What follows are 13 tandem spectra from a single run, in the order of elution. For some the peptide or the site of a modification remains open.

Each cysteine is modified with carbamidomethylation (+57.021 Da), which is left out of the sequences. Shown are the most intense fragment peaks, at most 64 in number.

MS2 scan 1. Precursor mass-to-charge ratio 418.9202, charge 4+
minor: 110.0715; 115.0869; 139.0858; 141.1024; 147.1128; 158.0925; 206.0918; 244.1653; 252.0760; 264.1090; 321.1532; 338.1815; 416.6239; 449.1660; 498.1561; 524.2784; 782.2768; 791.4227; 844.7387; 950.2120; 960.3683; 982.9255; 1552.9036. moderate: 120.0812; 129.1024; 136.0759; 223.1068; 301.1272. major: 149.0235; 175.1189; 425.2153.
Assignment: YHGHS[+79.9663]MSDPGVSYR, low, 50%; else YHGHSMS[+79.9663]DPGVSYR, very low, 35%
The fragments leave the site open.
Ions assigned (best match): H immonium (110.0715); Y immonium (136.0759); y1-NH3 (158.0925); y1 (175.1189); b2 (301.1272); y2-NH3 (321.1532); y2 (338.1815); y3 (425.2153); b8-H3PO4 2+ (449.1660); b8 2+ (498.1561); y4 (524.2784)

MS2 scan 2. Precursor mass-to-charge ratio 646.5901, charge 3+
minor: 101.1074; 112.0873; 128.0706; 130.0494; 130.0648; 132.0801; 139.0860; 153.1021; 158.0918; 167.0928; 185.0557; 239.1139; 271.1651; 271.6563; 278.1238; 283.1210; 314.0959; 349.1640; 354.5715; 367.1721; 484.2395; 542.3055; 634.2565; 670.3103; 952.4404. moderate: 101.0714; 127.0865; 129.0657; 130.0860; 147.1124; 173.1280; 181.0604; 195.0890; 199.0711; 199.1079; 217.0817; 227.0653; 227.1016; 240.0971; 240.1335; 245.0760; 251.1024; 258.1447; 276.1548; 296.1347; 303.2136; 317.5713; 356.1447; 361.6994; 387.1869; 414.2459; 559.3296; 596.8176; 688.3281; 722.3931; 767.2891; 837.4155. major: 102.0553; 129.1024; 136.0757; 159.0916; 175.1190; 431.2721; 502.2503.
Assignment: GHTAS[+79.9663]ESDEQQWPEEK, medium, 70%; else GHTASES[+79.9663]DEQQWPEEK, very low, 25%
The fragments leave the site open.
Ions assigned (best match): Q immonium (101.0714); K immonium (101.1074); E immonium (102.0553); y1-H2O (129.1024); y1-NH3 (130.0860); y1 (147.1124); W immonium (159.0916); a2 (167.0928); b2 (195.0890); y2-H2O (258.1447); y2 (276.1548); b3-H2O (278.1238); b6-H3PO4 2+ (283.1210); b3 (296.1347); b4-H2O (349.1640); PEE internal (356.1447); b4 (367.1721); y3-H2O (387.1869); y4-H2O (484.2395); y4 (502.2503); y5 (688.3281); b13 2+ (767.2891)

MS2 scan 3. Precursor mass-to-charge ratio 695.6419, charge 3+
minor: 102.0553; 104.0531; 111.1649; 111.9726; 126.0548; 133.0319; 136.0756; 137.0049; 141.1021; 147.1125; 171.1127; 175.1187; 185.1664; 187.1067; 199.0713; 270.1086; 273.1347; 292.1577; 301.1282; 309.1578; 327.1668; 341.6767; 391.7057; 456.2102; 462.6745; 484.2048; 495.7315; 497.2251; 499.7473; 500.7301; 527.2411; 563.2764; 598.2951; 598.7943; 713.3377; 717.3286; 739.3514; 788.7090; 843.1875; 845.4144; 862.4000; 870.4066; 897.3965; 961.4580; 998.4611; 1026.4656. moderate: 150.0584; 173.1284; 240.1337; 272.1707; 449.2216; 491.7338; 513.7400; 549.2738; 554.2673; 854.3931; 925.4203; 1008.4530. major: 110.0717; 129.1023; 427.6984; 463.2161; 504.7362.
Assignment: HYRGPAGDATVAS[+79.9663]EKESVM, low, 55%; else HYRGPAGDATVASEKES[+79.9663]VM, low, 45%
The fragments leave the site open.
Ions assigned (best match): E immonium (102.0553); M immonium (104.0531); H immonium (110.0717); Y immonium (136.0756); y1 (150.0584); VA internal (171.1127); SV internal (187.1067); a2 (273.1347); b2 (301.1282); b6 2+ (341.6767); b8 2+ (427.6984); b9 2+ (463.2161); b4-NH3 (497.2251); b10-H2O 2+ (504.7362); b10 2+ (513.7400); b11-H2O 2+ (554.2673); b11 2+ (563.2764); b12 2+ (598.7943); b7 (739.3514); b8 (854.3931); y8-H3PO4 (862.4000); b9 (925.4203); y9-H3PO4 (961.4580); b10-H2O (1008.4530); b10 (1026.4656)

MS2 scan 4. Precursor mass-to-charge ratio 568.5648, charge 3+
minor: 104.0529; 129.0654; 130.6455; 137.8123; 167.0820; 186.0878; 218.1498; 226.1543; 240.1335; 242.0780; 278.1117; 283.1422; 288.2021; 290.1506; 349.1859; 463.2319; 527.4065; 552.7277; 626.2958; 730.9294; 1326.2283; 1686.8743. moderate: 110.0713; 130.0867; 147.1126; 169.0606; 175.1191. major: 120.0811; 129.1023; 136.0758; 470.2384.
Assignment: GQKYFDS[+79.9663]GDYNMAK, medium, 75%; else GQKY[+79.9663]FDSGDYNMAK, very low, 15%
The fragments leave the site open.
Ions assigned (best match): M immonium (104.0529); F immonium (120.0811); y1-H2O (129.1023); y1-NH3 (130.0867); Y immonium (136.0758); y1 (147.1126); b2-NH3 (169.0606); b2 (186.0878); y2 (218.1498); YN internal (278.1117); y3 (349.1859); y4 (463.2319); y5 (626.2958)

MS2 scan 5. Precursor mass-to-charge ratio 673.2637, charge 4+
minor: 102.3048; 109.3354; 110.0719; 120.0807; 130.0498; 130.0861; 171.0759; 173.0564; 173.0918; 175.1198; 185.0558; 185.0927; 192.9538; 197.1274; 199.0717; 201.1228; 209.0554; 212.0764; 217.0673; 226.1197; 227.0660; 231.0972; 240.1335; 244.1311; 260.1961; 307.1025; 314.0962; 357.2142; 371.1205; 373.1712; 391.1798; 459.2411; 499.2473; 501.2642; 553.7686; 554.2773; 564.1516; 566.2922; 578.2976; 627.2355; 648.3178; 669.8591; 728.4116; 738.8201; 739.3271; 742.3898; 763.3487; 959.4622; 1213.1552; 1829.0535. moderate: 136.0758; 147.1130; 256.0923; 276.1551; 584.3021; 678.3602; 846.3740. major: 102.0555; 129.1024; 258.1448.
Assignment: KDLGST[+79.9663]EDGDGTDDFLT[+79.9663]DKEDEK, medium, 65%; else KDLGS[+79.9663]TEDGDGTDDFLT[+79.9663]DKEDEK, very low, 15%; else KDLGSTEDGDGT[+79.9663]DDFLT[+79.9663]DKEDEK, very low, 15%
The fragments leave the site open.
Ions assigned (best match): E immonium (102.0555); F immonium (120.0807); y1-H2O (129.1024); y1-NH3 (130.0861); y1 (147.1130); b2-H2O (226.1197); b2 (244.1311); y2-H2O (258.1448); y2 (276.1551); b3 (357.2142); y3-H2O (373.1712); y3 (391.1798); b5 (501.2642); y9-H3PO4 2+ (553.7686); b6-H3PO4 (584.3021); y16 3+ (627.2355); y5 (648.3178); y6 (763.3487); y7-H3PO4 (846.3740); y8-H3PO4 (959.4622)

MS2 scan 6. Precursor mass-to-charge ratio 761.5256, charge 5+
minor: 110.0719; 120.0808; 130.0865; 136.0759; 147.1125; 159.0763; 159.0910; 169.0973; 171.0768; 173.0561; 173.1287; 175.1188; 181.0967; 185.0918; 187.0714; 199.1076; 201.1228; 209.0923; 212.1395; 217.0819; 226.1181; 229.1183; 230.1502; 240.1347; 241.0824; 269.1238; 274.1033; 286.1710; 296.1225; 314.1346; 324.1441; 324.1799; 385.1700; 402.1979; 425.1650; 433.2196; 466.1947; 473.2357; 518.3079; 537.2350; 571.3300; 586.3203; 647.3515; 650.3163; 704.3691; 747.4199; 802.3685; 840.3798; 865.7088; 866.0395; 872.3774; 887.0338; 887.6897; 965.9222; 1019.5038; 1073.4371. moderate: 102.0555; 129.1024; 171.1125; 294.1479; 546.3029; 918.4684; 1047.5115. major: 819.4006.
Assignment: REFITGDVEPTDAESEWHS[+79.9663]ENEEEEKLAGDM[+15.9949]K, medium, 80%; else REFITGDVEPTDAES[+79.9663]EWHSENEEEEKLAGDM[+15.9949]K, very low, 5%
The fragments leave the site open.
Ions assigned (best match): E immonium (102.0555); H immonium (110.0719); F immonium (120.0808); y1-H2O (129.1024); y1-NH3 (130.0865); y1 (147.1125); TG internal (159.0763); W immonium (159.0910); PT-CO internal (171.1125); GD internal (173.0561); PT-H2O internal (181.0967); DA internal (187.0714); PT internal (199.1076); VE-CO internal (201.1228); TD internal (217.0819); VE internal (229.1183); y2-CH4SO (230.1502); y5 2+ (269.1238); TGD internal (274.1033); y2 (294.1479); PTD-H2O internal (296.1225); PTD internal (314.1346); WH internal (324.1441); b5 2+ (324.1799); PTDA internal (385.1700); y4-CH4SO (402.1979); b3 (433.2196); y4 (466.1947); y5-CH4SO (473.2357); a4 (518.3079); y5 (537.2350); b4 (546.3029); y6-CH4SO (586.3203); b5 (647.3515); y6 (650.3163); b6 (704.3691); b7-NH3 (802.3685); b7 (819.4006); y15-H3PO4 2+ (872.3774); b8 (918.4684); b9 (1047.5115)

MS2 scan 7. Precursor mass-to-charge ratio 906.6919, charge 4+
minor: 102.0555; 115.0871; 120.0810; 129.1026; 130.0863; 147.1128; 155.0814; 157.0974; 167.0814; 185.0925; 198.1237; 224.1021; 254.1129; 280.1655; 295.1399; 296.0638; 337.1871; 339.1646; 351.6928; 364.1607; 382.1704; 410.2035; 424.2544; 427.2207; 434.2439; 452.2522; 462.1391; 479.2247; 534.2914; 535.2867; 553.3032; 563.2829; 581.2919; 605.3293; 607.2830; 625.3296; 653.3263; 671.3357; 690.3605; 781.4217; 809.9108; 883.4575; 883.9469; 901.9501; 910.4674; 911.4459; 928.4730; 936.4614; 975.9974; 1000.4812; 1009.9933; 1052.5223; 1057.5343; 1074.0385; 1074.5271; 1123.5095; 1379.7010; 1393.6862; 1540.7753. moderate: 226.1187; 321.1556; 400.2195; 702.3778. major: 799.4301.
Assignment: AGS[+79.9663]PSPQPSGELPRKDGADAVFPGPSLEPPAGSSGVK, fairly high, 85%; else AGSPS[+79.9663]PQPSGELPRKDGADAVFPGPSLEPPAGSSGVK, very low, 5%
The fragments leave the site open.
Precursor error: +2.2 ppm
Ions assigned (best match): E immonium (102.0555); F immonium (120.0810); y1-H2O (129.1026); y1-NH3 (130.0863); y1 (147.1128); PG internal (155.0814); GV internal (157.0974); PS-H2O internal (167.0814); PS internal (185.0925); PQ-CO internal (198.1237); PQ internal (226.1187); b4-H3PO4 (295.1399); b3 (296.0638); PGPS internal (339.1646); y8 2+ (351.6928); b5-H3PO4 (382.1704); y9 2+ (400.2195); PSPQ internal (410.2035); PSLE internal (427.2207); PGPSL internal (452.2522); b5-H2O (462.1391); b6-H3PO4 (479.2247); y6 (534.2914); PSGELP internal (581.2919); y7 (605.3293); b7-H3PO4 (607.2830); y15 2+ (690.3605); y8 (702.3778); y9-H2O (781.4217); y9 (799.4301); y10-H2O (910.4674); y10-NH3 (911.4459); y10 (928.4730); b22-H3PO4 2+ (1074.0385)

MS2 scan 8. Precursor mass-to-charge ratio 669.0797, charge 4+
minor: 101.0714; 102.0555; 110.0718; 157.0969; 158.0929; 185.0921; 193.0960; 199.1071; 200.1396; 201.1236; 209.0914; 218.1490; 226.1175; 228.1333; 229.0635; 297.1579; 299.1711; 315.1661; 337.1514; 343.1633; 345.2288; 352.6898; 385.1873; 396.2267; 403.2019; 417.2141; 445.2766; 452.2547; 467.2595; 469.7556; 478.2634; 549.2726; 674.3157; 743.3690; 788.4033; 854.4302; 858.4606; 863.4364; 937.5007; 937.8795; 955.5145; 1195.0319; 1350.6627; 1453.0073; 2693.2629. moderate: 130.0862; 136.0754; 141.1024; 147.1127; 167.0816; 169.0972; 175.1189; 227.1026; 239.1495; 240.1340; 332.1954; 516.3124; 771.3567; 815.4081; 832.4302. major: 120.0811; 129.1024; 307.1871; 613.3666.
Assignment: QKYLSFT[+79.9663]PPEKDGFPSGTPALNAK, medium, 65%; else QKYLS[+79.9663]FTPPEKDGFPSGTPALNAK, very low, 20%
The fragments leave the site open.
Ions assigned (best match): a1 (101.0714); E immonium (102.0555); b2-H2O 2+ (120.0811); y1-H2O (129.1024); y1-NH3 (130.0862); Y immonium (136.0754); PA-CO internal (141.1024); y1 (147.1127); PS-CO internal (157.0969); PS-H2O internal (167.0816); PA internal (169.0972); PS internal (185.0921); TP internal (199.1071); y2-H2O (200.1396); y2-NH3 (201.1236); PE-H2O internal (209.0914); y2 (218.1490); PE internal (227.1026); LN internal (228.1333); b2-H2O (239.1495); b2-NH3 (240.1340); ALN internal (299.1711); y6 2+ (307.1871); y3-NH3 (315.1661); y3 (332.1954); PSGT internal (343.1633); PALN internal (396.2267); b3-NH3 (403.2019); y4 (445.2766); PALNA internal (467.2595); y10-NH3 2+ (469.7556); y10 2+ (478.2634); y5 (516.3124); y6 (613.3666); PEKDGF internal (674.3157); y17-H2O 2+ (854.4302); y9 (858.4606); y17 2+ (863.4364); y10-H2O (937.5007); y10 (955.5145)

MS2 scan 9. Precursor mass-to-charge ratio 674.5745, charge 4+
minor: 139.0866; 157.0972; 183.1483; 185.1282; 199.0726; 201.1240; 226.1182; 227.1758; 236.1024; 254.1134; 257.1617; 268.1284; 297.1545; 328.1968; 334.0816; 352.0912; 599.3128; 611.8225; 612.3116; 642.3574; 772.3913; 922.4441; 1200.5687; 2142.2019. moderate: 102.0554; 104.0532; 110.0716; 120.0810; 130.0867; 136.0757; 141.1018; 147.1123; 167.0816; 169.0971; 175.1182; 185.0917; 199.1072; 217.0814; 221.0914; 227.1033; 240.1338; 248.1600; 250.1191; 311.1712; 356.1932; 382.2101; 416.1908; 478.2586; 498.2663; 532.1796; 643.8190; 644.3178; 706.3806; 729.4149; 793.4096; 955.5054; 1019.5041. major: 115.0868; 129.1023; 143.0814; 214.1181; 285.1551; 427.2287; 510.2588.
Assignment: AAAAAAAATMALAAPSS[+79.9663]PTPESPTM[+15.9949]LTK, medium, 65%; else AAAAAAAATMALAAPSSPT[+79.9663]PESPTM[+15.9949]LTK, very low, 20%
The fragments leave the site open.
Ions assigned (best match): E immonium (102.0554); M immonium (104.0532); a2 (115.0868); y1-H2O (129.1023); y1-NH3 (130.0867); AP-CO internal (141.1018); b2 (143.0814); y1 (147.1123); PS-CO internal (157.0972); PS-H2O internal (167.0816); AP internal (169.0971); PS internal (185.0917); AL internal (185.1282); ES-H2O internal (199.0726); PT internal (199.1072); b3 (214.1181); ES internal (217.0814); PE internal (227.1033); AAP internal (240.1338); y2 (248.1600); a4 (257.1617); b4 (285.1551); a5 (328.1968); PSS[+79.9663]-H2O internal (334.0816); PSS[+79.9663] internal (352.0912); b5 (356.1932); b6 (427.2287); y9-CH4SO 2+ (478.2586); b7 (498.2663); y9 2+ (510.2588); y12-H3PO4 2+ (643.8190); y6 (706.3806); y7-CH4SO (729.4149); y7 (793.4096); y8 (922.4441); y9-CH4SO (955.5054); y9 (1019.5041); y11-NH3 (1200.5687)

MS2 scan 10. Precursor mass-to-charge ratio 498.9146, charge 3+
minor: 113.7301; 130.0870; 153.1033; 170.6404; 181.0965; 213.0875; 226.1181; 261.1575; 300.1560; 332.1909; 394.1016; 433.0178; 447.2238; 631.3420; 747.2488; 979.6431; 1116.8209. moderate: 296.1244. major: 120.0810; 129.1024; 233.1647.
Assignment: LFPDT[+79.9663]PLALDANK, fairly high, 90%
Precursor error: +3.5 ppm
Ions assigned: F immonium (120.0810); y1-H2O (129.1024); y1-NH3 (130.0870); PD internal (213.0875); a2 (233.1647); b2 (261.1575); ALD internal (300.1560); y3 (332.1909); PDT[+79.9663] internal (394.1016); y4 (447.2238); y6 (631.3420)

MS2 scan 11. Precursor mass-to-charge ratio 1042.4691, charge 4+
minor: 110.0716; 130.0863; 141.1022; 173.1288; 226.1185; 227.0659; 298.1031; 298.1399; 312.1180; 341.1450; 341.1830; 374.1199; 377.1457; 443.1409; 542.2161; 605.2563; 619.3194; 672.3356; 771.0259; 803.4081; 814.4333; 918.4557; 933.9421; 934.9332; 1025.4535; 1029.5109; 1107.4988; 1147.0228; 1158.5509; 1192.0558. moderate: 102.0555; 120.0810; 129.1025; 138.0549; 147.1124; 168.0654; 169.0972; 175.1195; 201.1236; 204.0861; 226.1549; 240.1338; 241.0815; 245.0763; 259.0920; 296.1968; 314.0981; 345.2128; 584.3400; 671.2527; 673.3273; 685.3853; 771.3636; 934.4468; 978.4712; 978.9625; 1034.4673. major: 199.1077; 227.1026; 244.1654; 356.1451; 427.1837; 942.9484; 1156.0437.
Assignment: ISIFDNLDVVS[+79.9663]EDEEAPEEAPENGSNKENTETPAATPK, fairly high, 90%
Precursor error: +2.3 ppm
Ions assigned: E immonium (102.0555); F immonium (120.0810); y1-H2O (129.1025); y1-NH3 (130.0863); AP-CO internal (141.1022); y1 (147.1124); AP internal (169.0972); a2 (173.1288); TP internal (199.1077); b2 (201.1236); y2-H2O (226.1549); ED-H2O internal (227.0659); PE internal (227.1026); PAA internal (240.1338); EE-H2O internal (241.0815); y2 (244.1654); ED internal (245.0763); EE internal (259.0920); b3-H2O (296.1968); EAP internal (298.1399); PEN internal (341.1450); TPAA internal (341.1830); y3 (345.2128); PEE internal (356.1451); EDE internal (374.1199); FDN internal (377.1457); EEAP internal (427.1837); y6 (584.3400); b6-H2O (672.3356); b6-NH3 (673.3273); y7 (685.3853); y22 3+ (771.0259); y22 3+ 13C (771.3636); y8 (814.4333); b8 (918.4557); y18-H2O 2+ (933.9421); y18-NH3 2+ (934.4468); y18 2+ (942.9484); y19 2+ (978.4712); y10 (1029.5109); y20-NH3 2+ (1034.4673); y21 2+ (1107.4988); y22-H2O 2+ (1147.0228); y22 2+ (1156.0437); y11 (1158.5509)

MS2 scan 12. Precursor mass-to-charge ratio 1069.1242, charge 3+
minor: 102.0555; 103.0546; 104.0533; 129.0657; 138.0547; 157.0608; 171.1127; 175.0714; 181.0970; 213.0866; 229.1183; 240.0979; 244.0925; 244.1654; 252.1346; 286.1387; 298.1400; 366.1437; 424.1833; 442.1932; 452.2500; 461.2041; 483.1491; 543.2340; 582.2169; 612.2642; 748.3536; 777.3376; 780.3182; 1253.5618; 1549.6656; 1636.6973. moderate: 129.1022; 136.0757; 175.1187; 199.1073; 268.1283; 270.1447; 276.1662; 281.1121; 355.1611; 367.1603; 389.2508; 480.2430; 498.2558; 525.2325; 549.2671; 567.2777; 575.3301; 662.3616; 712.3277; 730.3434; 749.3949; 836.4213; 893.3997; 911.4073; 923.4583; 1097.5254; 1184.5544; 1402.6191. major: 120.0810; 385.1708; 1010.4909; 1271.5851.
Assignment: SS[+79.9663]LDLSYYPTSSSTSFMSSSSSSSSWLTR, medium, 70%; else S[+79.9663]SLDLSYYPTSSSTSFMSSSSSSSSWLTR, very low, 20%
The fragments leave the site open.
Ions assigned (best match): M immonium (104.0533); F immonium (120.0810); Y immonium (136.0757); b2-H3PO4 (157.0608); PT-CO internal (171.1127); SS internal (175.0714); y1 (175.1187); PT-H2O internal (181.0970); PT internal (199.1073); LD internal (229.1183); PTS-H2O internal (268.1283); b3-H3PO4 (270.1447); y2 (276.1662); PTS internal (286.1387); b4-H3PO4 (385.1708); y3 (389.2508); YYP internal (424.1833); b4 (483.1491); b5-H3PO4 (498.2558); YYPT internal (525.2325); y10 2+ (549.2671); y4 (575.3301); y5 (662.3616); b7-H3PO4 (748.3536); y6 (749.3949); y7 (836.4213); b8-H3PO4 (911.4073); y8 (923.4583); y9 (1010.4909); y10 (1097.5254); y11 (1184.5544); y12 (1271.5851); y13 (1402.6191)

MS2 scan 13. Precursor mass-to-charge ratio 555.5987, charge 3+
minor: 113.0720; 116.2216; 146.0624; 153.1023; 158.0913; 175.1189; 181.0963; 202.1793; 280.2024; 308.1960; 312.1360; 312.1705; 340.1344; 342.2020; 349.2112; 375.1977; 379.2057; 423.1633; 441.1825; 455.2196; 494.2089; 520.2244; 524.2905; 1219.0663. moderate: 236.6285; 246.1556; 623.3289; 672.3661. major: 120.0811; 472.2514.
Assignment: [+42.0106]-MS[+79.9663]PTPPLFSLPEAR, medium, 70%; else [+42.0106]-MSPT[+79.9663]PPLFSLPEAR, very low, 25%
The fragments leave the site open.
Ions assigned (best match): F immonium (120.0811); a1 (146.0624); y1-NH3 (158.0913); y1 (175.1189); y4 2+ (236.6285); y2 (246.1556); PPL internal (308.1960); b3-H3PO4 (340.1344); y3 (375.1977); b4-H3PO4 (441.1825); y4-NH3 (455.2196); y4 (472.2514); y6 (672.3661)

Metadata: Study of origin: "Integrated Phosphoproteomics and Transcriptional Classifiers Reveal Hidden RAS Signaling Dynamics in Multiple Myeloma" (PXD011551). The sample comes from Homo sapiens. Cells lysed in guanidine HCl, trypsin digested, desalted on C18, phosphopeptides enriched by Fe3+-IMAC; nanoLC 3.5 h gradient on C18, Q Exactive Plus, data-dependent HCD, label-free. Sample details: health: multiple myeloma; strain: MM.1S; extract: phosphopeptide enrichment (Fe3+-IMAC). Peptides were generated by digestion with trypsin. Spectra were recorded on Q Exactive Plus using HCD fragmentation.